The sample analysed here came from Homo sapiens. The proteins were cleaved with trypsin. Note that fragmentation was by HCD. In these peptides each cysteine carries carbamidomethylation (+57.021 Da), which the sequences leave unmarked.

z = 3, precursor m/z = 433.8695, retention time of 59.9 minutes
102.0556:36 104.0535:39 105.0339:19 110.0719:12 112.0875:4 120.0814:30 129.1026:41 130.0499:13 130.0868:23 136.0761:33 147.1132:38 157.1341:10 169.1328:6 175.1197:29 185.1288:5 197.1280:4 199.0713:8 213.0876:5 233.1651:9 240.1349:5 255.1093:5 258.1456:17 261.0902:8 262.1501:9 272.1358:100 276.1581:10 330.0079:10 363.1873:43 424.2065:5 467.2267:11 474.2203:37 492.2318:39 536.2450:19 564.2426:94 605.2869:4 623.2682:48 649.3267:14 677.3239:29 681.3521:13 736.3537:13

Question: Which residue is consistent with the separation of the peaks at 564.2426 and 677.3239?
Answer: Difference 113.0813, in line with leucine or isoleucine (L/I) (residue mass 113.0841).

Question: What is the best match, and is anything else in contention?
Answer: RN(deam)YELMESEK, 99%

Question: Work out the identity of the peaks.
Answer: {"102.0556": "immonium E", "104.0535": "immonium M", "112.0875": "immonium R-NH3", "129.1026": "y1-H2O", "130.0868": "y1-NH3", "136.0761": "immonium Y", "147.1132": "y1", "255.1093": "b2-NH3", "258.1456": "y2-H2O", "261.0902": "ME internal", "272.1358": "b2", "276.1581": "y2", "363.1873": "y3", "474.2203": "y4-H2O", "492.2318": "y4", "536.2450": "a4", "564.2426": "b4", "623.2682": "y5", "649.3267": "a5", "677.3239": "b5", "736.3537": "y6"}

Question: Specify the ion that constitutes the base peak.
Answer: The m/z 272.1358 peak is b2, meaning the first 2 residues (RN), charge 1+.

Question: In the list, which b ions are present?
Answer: b2, b4 and b5.

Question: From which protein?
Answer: Erlin-2 (ERLIN2, O94905), residues 181 to 190.